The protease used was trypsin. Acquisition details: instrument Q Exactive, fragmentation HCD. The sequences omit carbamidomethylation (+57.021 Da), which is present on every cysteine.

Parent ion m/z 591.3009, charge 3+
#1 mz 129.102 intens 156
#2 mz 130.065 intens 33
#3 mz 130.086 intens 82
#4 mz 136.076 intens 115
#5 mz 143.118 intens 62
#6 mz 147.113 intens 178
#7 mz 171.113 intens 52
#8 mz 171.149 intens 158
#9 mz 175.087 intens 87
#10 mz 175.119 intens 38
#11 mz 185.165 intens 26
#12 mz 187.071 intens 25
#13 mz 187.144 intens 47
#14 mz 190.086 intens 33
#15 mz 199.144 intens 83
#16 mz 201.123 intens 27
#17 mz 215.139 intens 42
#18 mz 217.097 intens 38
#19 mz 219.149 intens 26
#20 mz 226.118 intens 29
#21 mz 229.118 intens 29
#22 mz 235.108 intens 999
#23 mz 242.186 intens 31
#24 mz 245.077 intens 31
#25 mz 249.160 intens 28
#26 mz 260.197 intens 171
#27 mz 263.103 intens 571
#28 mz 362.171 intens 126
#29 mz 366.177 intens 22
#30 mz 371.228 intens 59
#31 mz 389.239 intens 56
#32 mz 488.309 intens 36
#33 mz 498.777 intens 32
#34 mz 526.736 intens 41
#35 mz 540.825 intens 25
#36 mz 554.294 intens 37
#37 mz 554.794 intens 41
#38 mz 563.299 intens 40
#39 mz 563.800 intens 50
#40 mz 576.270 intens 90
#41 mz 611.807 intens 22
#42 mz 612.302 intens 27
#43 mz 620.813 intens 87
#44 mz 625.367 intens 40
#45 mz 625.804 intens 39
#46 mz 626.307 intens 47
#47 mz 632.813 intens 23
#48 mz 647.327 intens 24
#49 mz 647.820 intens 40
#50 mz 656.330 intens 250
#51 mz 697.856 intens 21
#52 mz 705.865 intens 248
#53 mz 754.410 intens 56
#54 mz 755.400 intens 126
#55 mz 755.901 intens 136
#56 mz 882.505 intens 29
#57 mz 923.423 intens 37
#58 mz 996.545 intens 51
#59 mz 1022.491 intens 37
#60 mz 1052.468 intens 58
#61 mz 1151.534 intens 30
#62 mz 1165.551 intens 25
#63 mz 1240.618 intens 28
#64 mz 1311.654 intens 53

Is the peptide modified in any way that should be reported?
None.

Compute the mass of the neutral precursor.
The neutral mass is 1770.881 Da, from (m/z − 1.00728) × 3.

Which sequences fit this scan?
DFVVADENKEHVEIK - very high

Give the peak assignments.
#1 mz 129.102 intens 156 y1-H2O
#2 mz 130.065 intens 33 ?
#3 mz 130.086 intens 82 y1-NH3
#4 mz 136.076 intens 115 ?
#5 mz 143.118 intens 62 VA-CO internal
#6 mz 147.113 intens 178 y1
#7 mz 171.113 intens 52 VA internal
#8 mz 171.149 intens 158 VV-CO internal
#9 mz 175.087 intens 87 ?
#10 mz 175.119 intens 38 ?
#11 mz 185.165 intens 26 ?
#12 mz 187.071 intens 25 AD internal
#13 mz 187.144 intens 47 ?
#14 mz 190.086 intens 33 ?
#15 mz 199.144 intens 83 VV internal
#16 mz 201.123 intens 27 VE-CO internal
#17 mz 215.139 intens 42 ?
#18 mz 217.097 intens 38 ?
#19 mz 219.149 intens 26 ?
#20 mz 226.118 intens 29 ?
#21 mz 229.118 intens 29 VE internal
#22 mz 235.108 intens 999 a2
#23 mz 242.186 intens 31 y2-H2O
#24 mz 245.077 intens 31 DE internal
#25 mz 249.160 intens 28 ?
#26 mz 260.197 intens 171 y2
#27 mz 263.103 intens 571 b2
#28 mz 362.171 intens 126 b3
#29 mz 366.177 intens 22 EHV internal
#30 mz 371.228 intens 59 y3-H2O
#31 mz 389.239 intens 56 y3
#32 mz 488.309 intens 36 y4
#33 mz 498.777 intens 32 y8 2+
#34 mz 526.736 intens 41 ?
#35 mz 540.825 intens 25 ?
#36 mz 554.294 intens 37 y9-H2O 2+
#37 mz 554.794 intens 41 y9-H2O 2+ 13C
#38 mz 563.299 intens 40 y9 2+
#39 mz 563.800 intens 50 y9 2+ 13C
#40 mz 576.270 intens 90 ?
#41 mz 611.807 intens 22 y10-H2O 2+
#42 mz 612.302 intens 27 y10-NH3 2+
#43 mz 620.813 intens 87 y10 2+
#44 mz 625.367 intens 40 y5
#45 mz 625.804 intens 39 ?
#46 mz 626.307 intens 47 ?
#47 mz 632.813 intens 23 ?
#48 mz 647.327 intens 24 y11-H2O 2+
#49 mz 647.820 intens 40 y11-NH3 2+
#50 mz 656.330 intens 250 y11 2+
#51 mz 697.856 intens 21 ?
#52 mz 705.865 intens 248 y12 2+
#53 mz 754.410 intens 56 y6
#54 mz 755.400 intens 126 y13 2+
#55 mz 755.901 intens 136 y13 2+ 13C
#56 mz 882.505 intens 29 y7
#57 mz 923.423 intens 37 ?
#58 mz 996.545 intens 51 y8
#59 mz 1022.491 intens 37 ?
#60 mz 1052.468 intens 58 ?
#61 mz 1151.534 intens 30 ?
#62 mz 1165.551 intens 25 ?
#63 mz 1240.618 intens 28 y10
#64 mz 1311.654 intens 53 y11

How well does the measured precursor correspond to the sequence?
That is an error of +1.2 ppm, since the calculated m/z is 591.3002.

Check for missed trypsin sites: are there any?
Missed sites: 1, after K9.

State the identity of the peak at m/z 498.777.
The signal at m/z 498.777 corresponds to y8 2+, namely the last 8 residues (NKEHVEIK), charge 2+.

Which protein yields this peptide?
Phosphoglycerate kinase (pgk, B5Y8I0, Coprothermobacter proteolyticus), residues 266 to 280.